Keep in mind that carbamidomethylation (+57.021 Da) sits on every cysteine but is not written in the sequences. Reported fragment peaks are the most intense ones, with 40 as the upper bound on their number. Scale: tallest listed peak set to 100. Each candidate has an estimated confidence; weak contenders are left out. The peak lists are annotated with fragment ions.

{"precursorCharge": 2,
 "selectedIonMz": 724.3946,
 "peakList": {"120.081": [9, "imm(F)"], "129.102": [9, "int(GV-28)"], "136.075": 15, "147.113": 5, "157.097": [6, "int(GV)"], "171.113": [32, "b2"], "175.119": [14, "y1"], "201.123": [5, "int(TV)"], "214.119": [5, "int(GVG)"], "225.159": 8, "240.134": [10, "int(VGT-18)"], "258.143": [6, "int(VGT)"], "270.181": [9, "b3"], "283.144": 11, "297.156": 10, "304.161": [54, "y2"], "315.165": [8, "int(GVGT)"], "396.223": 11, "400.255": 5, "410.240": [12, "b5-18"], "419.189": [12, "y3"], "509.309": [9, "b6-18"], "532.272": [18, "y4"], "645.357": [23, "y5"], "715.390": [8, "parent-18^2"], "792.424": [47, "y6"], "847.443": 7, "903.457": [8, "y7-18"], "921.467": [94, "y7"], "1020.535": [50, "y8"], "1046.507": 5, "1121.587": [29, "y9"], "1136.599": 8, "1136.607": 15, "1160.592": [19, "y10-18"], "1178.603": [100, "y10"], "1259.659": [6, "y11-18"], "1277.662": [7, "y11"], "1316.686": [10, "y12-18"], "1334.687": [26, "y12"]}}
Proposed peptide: IGVGTVEFLLDER [confident]
Modifications: none; Chemical formula: C65H106N16O21; Theoretical neutral mass: 1446.7718 Da; Precursor mass error: +1.9 ppm; Explained intensity: 86%; Cleavages seen: 12 of 12; Termini: one end was not made by the enzyme; Residues whose order the peaks leave open: none

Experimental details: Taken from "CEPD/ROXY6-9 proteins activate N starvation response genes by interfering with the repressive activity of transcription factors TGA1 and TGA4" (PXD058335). This one is from Arabidopsis thaliana. Recorded for this sample: strain: Col-0; material: root; treatment: biotin 150 µM, 1 h; extract: streptavidin pull-down of biotinylated proteins. The digestion used trypsin. Recorded on Q Exactive HF. Processing: isotope clusters collapsed and converted to charge 1; other peaks left as measured.